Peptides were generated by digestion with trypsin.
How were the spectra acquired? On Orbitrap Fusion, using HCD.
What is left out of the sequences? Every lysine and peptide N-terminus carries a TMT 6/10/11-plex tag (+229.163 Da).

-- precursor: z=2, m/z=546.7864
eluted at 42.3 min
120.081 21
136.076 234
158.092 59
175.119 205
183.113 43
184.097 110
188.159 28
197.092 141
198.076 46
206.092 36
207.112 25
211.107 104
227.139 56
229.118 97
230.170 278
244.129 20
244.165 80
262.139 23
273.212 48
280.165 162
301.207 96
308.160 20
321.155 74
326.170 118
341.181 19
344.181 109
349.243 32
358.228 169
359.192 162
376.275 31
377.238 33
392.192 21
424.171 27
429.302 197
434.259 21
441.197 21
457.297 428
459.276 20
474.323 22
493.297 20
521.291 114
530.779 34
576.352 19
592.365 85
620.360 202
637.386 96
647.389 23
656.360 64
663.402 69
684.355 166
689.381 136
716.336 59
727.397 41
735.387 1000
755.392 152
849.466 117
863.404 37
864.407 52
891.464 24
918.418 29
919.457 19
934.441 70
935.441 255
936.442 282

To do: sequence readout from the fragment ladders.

From precursor m/z 546.7864 and charge 2+, the neutral mass comes to 1091.558 Da.

The b-ion series, read from the N-terminus, with a start of 1.007 (one proton):
b1 377.238: +376.231 = F with the terminal +229.16
b2 434.259: +57.021 = G
b3 521.291: +87.032 = S
b4 684.355: +163.064 = Y
b5 755.392: +71.037 = A
From the final b ion to the full peptide (MH+, water subtracted): 319.16 = a gap (could be R + Y, in either order)

So far the sequence reads FGSYA<319.16>, with masses in place of the unread parts.

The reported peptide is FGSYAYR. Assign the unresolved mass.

YR weighs 319.164, for the gap of 319.16.
Peptide mass: 1091.560 Da (calculated).

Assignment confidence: 99%
Fragment assignments:
m/z 120.08: imm(F)
m/z 136.08: imm(Y)
m/z 158.09: y1-NH3
m/z 175.12: y1
m/z 230.17: cleaved tag
m/z 321.16: y2-NH3
m/z 349.24: a1
m/z 377.24: b1
m/z 392.19: y3-NH3
m/z 434.26: b2
m/z 493.30: a3
m/z 521.29: b3
m/z 656.36: a4
m/z 684.36: b4
m/z 716.34: y6
m/z 727.40: a5
m/z 755.39: b5